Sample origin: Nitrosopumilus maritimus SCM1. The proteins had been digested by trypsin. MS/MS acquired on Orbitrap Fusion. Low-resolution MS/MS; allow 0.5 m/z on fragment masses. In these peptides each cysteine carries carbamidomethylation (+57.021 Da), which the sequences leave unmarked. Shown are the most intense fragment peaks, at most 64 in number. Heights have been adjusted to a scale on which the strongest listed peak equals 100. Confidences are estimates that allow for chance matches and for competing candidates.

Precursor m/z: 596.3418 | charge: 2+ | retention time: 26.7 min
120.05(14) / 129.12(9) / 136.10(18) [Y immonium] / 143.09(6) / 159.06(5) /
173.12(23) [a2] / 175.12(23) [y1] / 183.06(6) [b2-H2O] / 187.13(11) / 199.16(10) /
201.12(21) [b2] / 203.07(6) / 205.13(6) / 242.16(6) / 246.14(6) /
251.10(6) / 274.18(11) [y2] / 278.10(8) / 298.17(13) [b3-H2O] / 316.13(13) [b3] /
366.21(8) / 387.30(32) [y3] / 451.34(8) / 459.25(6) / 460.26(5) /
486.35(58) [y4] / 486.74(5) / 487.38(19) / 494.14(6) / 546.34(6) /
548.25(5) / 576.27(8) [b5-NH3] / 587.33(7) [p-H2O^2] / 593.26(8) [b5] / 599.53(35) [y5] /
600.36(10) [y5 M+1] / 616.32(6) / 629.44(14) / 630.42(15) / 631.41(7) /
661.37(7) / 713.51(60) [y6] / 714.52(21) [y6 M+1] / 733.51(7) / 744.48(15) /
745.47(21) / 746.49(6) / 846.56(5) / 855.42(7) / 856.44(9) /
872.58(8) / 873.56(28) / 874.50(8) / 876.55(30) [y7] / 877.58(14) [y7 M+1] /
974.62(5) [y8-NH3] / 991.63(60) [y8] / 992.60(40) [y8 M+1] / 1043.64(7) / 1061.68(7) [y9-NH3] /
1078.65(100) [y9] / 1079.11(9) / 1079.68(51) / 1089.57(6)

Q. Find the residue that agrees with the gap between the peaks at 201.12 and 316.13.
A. The gap is 115.01, which matches aspartate (D), residue mass 115.03.

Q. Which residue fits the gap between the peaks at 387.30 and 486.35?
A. Between the peaks lies a gap of 99.05, matching valine (V), for which the residue mass is 99.07.

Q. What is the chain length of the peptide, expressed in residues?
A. It contains 10 residues.

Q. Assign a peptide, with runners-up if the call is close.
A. ISDYNIVIVR (secure)

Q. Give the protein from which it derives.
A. D-isomer specific 2-hydroxyacid dehydrogenase NAD-binding (Nmar_1258, A9A1H5), residues 43 to 52.